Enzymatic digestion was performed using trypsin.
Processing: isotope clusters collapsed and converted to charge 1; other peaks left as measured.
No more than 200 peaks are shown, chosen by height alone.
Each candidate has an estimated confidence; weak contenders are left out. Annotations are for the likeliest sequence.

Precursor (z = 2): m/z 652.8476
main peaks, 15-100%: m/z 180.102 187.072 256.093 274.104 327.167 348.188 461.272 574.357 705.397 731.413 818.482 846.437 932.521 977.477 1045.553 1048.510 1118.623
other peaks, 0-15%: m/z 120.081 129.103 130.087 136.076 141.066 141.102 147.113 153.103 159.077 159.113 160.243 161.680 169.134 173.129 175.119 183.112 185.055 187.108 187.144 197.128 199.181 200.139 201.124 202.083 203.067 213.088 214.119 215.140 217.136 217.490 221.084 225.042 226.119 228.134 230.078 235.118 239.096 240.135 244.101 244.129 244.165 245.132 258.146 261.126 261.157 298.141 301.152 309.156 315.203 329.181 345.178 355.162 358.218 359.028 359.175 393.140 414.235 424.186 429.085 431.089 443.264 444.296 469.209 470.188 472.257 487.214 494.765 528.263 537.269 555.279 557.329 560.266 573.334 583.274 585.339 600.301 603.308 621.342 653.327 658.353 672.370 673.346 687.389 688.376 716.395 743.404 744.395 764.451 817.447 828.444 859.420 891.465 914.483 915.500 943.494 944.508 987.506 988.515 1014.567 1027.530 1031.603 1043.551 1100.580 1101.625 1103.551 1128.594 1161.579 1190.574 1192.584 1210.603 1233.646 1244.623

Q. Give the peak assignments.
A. {"129.103": "y1-H2O", "130.087": "y1-NH3", "147.113": "y1", "159.077": "a2", "159.113": "SV-CO internal", "173.129": "LS-CO internal", "183.112": "LS-H2O internal", "185.055": "DS-H2O internal", "187.072": "b2", "187.108": "SV internal", "200.139": "NI-CO internal", "201.124": "LS internal", "202.083": "SN internal", "203.067": "DS internal", "214.119": "VN internal", "217.136": "IM-CO internal", "228.134": "NI internal", "244.129": "y2-NH3", "245.132": "IM internal", "256.093": "b3-H2O", "261.157": "y2", "274.104": "b3", "301.152": "SVN internal", "348.188": "y3", "355.162": "b4-H2O", "358.218": "IMI internal", "359.175": "NIM internal", "414.235": "SVNI internal", "443.264": "y4-H2O", "461.272": "y4", "469.209": "b5-H2O", "470.188": "b5-NH3", "472.257": "NIMI internal", "487.214": "b5", "557.329": "y5-NH3", "574.357": "y5", "583.274": "b6-NH3", "600.301": "b6", "687.389": "y6-H2O", "688.376": "y6-NH3", "705.397": "y6", "818.482": "y7", "915.500": "y8-NH3", "932.521": "y8", "1014.567": "y9-NH3", "1031.603": "y9", "1118.623": "y10", "1233.646": "y11"}

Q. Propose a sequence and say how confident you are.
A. ADSVNIMILSNK
Confidence: almost certain
Could also be: none

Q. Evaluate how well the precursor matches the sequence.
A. The m/z should be 652.8476 in theory, so the error is 0.0 ppm.

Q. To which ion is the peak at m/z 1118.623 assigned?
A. That peak, m/z 1118.623, is y10: the last 10 residues (SVNIMILSNK), charge 1+.

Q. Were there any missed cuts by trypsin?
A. None were missed.